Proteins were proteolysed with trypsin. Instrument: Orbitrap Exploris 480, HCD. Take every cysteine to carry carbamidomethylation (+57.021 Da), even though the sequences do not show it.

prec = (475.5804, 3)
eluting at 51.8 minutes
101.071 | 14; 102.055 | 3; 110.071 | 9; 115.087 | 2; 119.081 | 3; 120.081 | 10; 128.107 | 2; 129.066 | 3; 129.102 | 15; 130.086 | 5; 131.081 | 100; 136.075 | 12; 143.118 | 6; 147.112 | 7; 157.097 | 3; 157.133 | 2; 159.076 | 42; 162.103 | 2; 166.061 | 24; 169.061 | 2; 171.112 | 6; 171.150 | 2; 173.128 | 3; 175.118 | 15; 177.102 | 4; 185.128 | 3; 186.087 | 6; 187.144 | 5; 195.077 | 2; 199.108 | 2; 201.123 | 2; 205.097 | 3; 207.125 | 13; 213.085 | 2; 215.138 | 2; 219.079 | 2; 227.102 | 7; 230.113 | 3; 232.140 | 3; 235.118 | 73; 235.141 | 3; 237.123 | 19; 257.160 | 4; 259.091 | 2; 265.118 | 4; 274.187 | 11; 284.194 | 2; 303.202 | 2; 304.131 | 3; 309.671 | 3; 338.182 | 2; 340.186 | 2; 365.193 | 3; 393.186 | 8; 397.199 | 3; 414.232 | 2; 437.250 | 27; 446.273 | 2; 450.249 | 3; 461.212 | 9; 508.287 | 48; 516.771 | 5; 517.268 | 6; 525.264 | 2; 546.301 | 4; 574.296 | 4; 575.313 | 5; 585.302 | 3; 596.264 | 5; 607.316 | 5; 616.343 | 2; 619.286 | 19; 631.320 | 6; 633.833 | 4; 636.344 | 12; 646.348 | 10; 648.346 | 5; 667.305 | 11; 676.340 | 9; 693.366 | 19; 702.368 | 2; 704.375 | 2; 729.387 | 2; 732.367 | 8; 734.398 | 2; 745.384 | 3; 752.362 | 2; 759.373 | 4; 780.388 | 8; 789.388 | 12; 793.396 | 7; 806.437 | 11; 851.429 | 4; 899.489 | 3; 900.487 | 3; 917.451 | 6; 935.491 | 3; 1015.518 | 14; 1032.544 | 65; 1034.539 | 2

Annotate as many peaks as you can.
175.118 y1 +R, 274.187 y2 +V, 437.250 y3 +Y, 508.287 y4 +A, 636.344 y5 +Q, 693.366 y6 +G, 935.491 y8 +EI, 1032.544 y9 +P, 516.771 y9²⁺, 585.302 y10²⁺ +H, 633.833 y11²⁺ +P, 159.076 b2 +SA, 393.186 b4 +PH, 619.286 b6 +PE, 732.367 b7 +I, 789.388 b8 +G, 917.451 b9 +Q, 257.160 y2-NH3, 676.340 y6-NH3, 1015.518 y9-NH3, 131.081 a2, 365.193 a4, 704.375 a7, 143.118 IG-CO internal, 171.112 IG internal, 186.087 GQ internal, 199.108 PE-CO internal, 207.125 PH-CO internal, 227.102 PE internal, 235.118 PH internal, 340.186 PEI internal, 461.212 PHPE internal, 525.264 PEIGQ internal, 574.296 PHPEI internal, 631.320 PHPEIG internal, 101.071 imm Q, 102.055 imm E, 110.071 imm H, 136.075 imm Y, 517.268 y9²⁺+i

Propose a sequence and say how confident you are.
SAPHPEIGQAYVR
Chance of being right: 99%
Probably mixed in: GVM(ox)AELTGR, 2+, precursor 475.24. Ions: 157.097 b2, 232.140 y2, 304.131 b3, 446.273 y4, 575.313 y5, 646.348 y6